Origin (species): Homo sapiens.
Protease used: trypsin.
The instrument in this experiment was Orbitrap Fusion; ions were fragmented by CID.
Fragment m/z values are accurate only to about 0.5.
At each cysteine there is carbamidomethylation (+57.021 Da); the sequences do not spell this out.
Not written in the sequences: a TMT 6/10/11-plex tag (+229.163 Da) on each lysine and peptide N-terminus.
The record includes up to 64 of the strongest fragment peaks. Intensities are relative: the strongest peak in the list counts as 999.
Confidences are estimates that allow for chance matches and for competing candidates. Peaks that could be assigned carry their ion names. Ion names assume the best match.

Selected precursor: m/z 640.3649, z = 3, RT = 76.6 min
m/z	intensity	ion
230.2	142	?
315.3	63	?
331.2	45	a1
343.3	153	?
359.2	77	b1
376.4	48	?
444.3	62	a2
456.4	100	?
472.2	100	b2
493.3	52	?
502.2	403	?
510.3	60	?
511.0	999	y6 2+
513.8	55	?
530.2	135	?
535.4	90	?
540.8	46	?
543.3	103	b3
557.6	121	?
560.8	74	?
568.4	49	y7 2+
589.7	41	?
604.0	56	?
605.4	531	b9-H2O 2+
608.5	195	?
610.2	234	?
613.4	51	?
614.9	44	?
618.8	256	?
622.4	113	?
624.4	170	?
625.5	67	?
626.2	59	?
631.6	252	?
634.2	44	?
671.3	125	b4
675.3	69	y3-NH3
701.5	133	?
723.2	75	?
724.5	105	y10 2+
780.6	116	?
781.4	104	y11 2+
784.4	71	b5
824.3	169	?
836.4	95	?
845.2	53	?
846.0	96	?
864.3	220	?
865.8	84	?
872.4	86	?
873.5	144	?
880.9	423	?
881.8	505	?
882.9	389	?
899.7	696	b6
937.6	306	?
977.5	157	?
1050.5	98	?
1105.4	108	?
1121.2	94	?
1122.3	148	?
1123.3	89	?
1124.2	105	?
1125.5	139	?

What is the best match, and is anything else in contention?
ELAQLDQSICKR (98%)

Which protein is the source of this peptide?
Divergent protein kinase domain 2A (DIPK2A, Q8NDZ4), residues 117 to 128.

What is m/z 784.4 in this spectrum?
m/z 784.4: b5, the first 5 residues (ELAQL), charge 1+.